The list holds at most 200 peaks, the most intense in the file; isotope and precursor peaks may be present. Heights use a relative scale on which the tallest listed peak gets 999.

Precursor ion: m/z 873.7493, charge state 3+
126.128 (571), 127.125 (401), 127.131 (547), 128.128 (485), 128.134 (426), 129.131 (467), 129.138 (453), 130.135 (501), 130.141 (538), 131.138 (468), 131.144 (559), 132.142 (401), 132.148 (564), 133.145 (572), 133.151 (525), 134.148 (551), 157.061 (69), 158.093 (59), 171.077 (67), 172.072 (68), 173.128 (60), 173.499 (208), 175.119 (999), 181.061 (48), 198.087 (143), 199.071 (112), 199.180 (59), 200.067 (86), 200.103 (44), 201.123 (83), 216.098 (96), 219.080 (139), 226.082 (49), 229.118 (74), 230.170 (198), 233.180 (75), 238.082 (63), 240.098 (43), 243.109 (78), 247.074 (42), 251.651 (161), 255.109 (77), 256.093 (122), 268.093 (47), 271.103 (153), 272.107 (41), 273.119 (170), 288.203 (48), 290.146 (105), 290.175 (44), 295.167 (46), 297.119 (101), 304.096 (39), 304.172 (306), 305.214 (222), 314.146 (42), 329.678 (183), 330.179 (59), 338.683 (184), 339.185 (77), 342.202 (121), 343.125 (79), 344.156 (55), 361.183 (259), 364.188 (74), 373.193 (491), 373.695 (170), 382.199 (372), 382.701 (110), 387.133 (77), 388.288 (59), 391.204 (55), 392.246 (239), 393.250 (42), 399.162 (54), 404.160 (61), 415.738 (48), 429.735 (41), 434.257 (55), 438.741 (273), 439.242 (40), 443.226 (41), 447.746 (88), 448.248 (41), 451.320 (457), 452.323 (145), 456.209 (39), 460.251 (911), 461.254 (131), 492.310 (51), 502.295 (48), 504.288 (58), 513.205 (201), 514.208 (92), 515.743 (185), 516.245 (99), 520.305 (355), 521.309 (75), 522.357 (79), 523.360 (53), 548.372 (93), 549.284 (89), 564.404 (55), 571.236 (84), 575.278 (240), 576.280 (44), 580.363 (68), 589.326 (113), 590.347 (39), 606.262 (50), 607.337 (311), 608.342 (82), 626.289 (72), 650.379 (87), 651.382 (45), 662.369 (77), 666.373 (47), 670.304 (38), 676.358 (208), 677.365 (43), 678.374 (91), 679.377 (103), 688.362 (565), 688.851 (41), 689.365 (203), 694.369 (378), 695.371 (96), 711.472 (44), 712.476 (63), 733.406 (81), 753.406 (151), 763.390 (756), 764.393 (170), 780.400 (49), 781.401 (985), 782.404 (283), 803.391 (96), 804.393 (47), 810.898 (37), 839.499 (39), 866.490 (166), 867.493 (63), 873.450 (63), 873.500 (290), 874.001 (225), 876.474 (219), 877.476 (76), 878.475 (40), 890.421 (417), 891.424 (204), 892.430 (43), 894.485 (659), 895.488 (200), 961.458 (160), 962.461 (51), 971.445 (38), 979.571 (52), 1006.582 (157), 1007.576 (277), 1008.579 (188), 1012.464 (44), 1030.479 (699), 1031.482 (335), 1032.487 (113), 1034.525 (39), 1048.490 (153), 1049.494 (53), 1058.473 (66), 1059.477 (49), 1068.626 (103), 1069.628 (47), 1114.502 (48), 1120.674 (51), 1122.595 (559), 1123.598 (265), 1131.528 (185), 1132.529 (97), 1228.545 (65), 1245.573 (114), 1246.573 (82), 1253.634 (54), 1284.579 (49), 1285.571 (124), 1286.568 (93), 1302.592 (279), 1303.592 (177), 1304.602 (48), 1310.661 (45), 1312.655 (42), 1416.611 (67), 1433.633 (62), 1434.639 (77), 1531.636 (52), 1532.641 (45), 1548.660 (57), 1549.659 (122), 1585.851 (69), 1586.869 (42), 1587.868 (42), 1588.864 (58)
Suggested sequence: (tmtpro)-SQSSSLLDMGNM(ox)SASDLDVADR
Assignment confidence: moderate, 80%
Next best: (tmtpro)-SQSSSLLDM(ox)GNMSASDLDVADR [very weak, 5%]
These differ only in where the modification sits.
Explained peaks for the leading candidate: 126.128: reporter ion; 127.125: reporter ion; 127.131: reporter ion; 128.128: reporter ion; 128.134: reporter ion; 129.131: reporter ion; 129.138: reporter ion; 130.135: reporter ion; 130.141: reporter ion; 131.138: reporter ion; 131.144: reporter ion; 132.142: reporter ion; 132.148: reporter ion; 133.145: reporter ion; 133.151: reporter ion; 134.148: reporter ion; 158.093: y1-NH3; 172.072: GN internal; 173.128: SL-CO internal; 175.119: y1; 198.087: QS-H2O internal; 201.123: SL internal; 216.098: QS internal; 219.080: DM-CO internal; 229.118: LD internal; 247.074: DM internal; 273.119: y2-NH3; 290.146: y2; 304.096: DMG internal; 305.214: cleaved tag; 342.202: LLD internal; 344.156: y3-NH3; 361.183: y3; 392.246: b1; 393.250: b1+i; 443.226: y4-NH3; 460.251: y4; 461.254: y4+i; 492.310: a2; 502.295: b2-H2O; 515.743: y10-H2O²⁺; 516.245: y10-H2O²⁺+i; 520.305: b2; 521.309: b2+i; 575.278: y5; 576.280: y5+i; 589.326: b3-H2O; 607.337: b3; 608.342: b3+i; 666.373: a4; 676.358: b4-H2O; 677.365: b4-H2O+i; 688.362: y6; 689.365: y6+i; 694.369: b4; 695.371: b4+i; 753.406: a5; 763.390: b5-H2O; 764.393: b5-H2O+i; 781.401: b5; 782.404: b5+i; 803.391: y7; 804.393: y7+i; 866.490: a6; 867.493: a6+i; 876.474: b6-H2O; 877.476: b6-H2O+i; 878.475: b6-H2O+2i; 890.421: y8; 891.424: y8+i; 892.430: y8+2i; 894.485: b6; 895.488: b6+i; 961.458: y9; 962.461: y9+i; 979.571: a7; 1007.576: b7; 1008.579: b7+i; 1030.479: y10-H2O; 1031.482: y10-H2O+i; 1032.487: y10-H2O+2i; 1048.490: y10; 1049.494: y10+i; 1114.502: y21²⁺; 1122.595: b8; 1123.598: b8+i; 1131.528: y11-CH4SO; 1132.529: y11-CH4SO+i; 1245.573: y12-CH4SO; 1246.573: y12-CH4SO+i; 1253.634: b9; 1302.592: y13-CH4SO; 1303.592: y13-CH4SO+i; 1304.602: y13-CH4SO+2i; 1310.661: b10; 1433.633: y14-CH4SO; 1434.639: y14-CH4SO+i; 1548.660: y15-CH4SO

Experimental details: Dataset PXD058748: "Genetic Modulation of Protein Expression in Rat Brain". The sample was prepared from Rattus norvegicus. Experimental condition: material: whole brain. The protease here was trypsin. Fragmentation: HCD; instrument: Orbitrap Fusion.